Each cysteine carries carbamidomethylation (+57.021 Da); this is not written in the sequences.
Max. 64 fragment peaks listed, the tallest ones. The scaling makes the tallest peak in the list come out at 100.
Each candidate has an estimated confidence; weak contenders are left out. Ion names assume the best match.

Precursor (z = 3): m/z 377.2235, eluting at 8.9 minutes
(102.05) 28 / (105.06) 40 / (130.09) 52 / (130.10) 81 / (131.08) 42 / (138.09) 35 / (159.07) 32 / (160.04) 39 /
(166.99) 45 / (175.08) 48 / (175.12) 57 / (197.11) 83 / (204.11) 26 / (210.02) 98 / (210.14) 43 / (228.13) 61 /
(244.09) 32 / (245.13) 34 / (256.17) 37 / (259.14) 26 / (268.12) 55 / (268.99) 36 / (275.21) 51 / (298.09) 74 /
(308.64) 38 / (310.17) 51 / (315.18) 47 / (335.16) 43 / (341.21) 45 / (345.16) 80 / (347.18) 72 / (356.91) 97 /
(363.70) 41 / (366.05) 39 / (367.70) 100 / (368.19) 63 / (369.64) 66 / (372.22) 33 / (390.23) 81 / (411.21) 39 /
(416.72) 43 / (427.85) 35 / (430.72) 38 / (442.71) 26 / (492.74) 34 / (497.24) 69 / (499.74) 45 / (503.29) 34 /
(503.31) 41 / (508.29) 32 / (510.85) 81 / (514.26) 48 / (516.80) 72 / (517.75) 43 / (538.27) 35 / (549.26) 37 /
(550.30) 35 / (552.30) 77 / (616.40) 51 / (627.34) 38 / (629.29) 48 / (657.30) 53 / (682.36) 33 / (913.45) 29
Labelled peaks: y2 (275.21), y3 (390.23), y4 (503.31), y5 (616.40), b2 (256.17), b4 (514.26), b5 (627.34), y1-NH3 (130.09), y3-H2O (372.22), b3-NH3 (368.19), b4-NH3 (497.24)
Proposed sequence: VREELIDKK, 0.99
PTMs: none | Elemental formula: C49H88N14O16 | Share of listed intensity explained: 18% | Bonds covered: 5 of 8 | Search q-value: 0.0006 | From protein: Isoleucine--tRNA ligase, cytoplasmic (IARS1, P41252) | Species: Homo sapiens | Precursor neutral mass: 1128.649 Da | Stretches of unproven order: V1-R2

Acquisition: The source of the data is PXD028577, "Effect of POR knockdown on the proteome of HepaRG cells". organism=Homo sapiens. Proteomic effects of CRISPR/Cas9-mediated POR knockdown in the human hepatic cell line HepaRG were studied. Two independent POR knockdown lines were compared with a vector control line using label-free LC-MS/MS, with three biological replicates each. Recorded for this sample: strain: HepaRG; material: differentiated HepaRG cells; genotype: vector control. Proteins were cut into peptides with trypsin. The measurements were made on 6550 iFunnel Q-TOF LC/MS.